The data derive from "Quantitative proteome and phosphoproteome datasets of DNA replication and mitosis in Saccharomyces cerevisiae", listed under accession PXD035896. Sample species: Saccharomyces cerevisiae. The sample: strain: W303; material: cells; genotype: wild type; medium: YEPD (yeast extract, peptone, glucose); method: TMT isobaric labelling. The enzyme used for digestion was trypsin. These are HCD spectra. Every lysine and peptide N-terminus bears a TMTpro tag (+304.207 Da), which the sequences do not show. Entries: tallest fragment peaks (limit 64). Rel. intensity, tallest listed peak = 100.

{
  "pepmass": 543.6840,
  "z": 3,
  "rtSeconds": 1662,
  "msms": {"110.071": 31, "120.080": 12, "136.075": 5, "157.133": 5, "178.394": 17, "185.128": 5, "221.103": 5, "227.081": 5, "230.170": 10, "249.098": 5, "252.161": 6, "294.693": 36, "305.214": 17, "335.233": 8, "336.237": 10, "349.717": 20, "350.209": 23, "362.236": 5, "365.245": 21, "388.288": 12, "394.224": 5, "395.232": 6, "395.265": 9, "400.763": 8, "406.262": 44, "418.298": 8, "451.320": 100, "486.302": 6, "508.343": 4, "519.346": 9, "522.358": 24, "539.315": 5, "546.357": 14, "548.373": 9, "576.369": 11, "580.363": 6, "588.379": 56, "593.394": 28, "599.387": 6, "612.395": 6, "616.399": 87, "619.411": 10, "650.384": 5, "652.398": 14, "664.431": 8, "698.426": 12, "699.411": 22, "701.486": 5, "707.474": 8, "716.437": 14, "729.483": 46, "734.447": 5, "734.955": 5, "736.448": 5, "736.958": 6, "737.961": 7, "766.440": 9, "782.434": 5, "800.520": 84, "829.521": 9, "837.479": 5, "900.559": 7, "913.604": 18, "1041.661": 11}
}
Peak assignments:
451.320  y1 +K
588.379  y2 +H
294.693  y2^2
716.437  y3 +Q
829.521  y4 +I
900.559  y5 +A
612.395  y8^2 +PLL
406.262  b1 +T
616.399  b3 +PL
729.483  b4 +L
800.520  b5 +A
913.604  b6 +I
1041.661  b7 +Q
698.426  y3-18
699.411  y3-17
350.209  y3-17^2
701.486  a4
157.133  internal-LA-28
185.128  internal-LA
395.265  internal-PLLA
110.071  H immonium
305.214  tag ion
Proposed peptide: TPLLAIQHK
Certainty: very strong, 99%
Modifications: only the fixed ones
Chemical formula: C63[13C]14H131N15[15N]4O18
Theoretical neutral mass: 1628.0271 Da
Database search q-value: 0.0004
Organism: Saccharomyces cerevisiae
Measured neutral mass: 1628.030 Da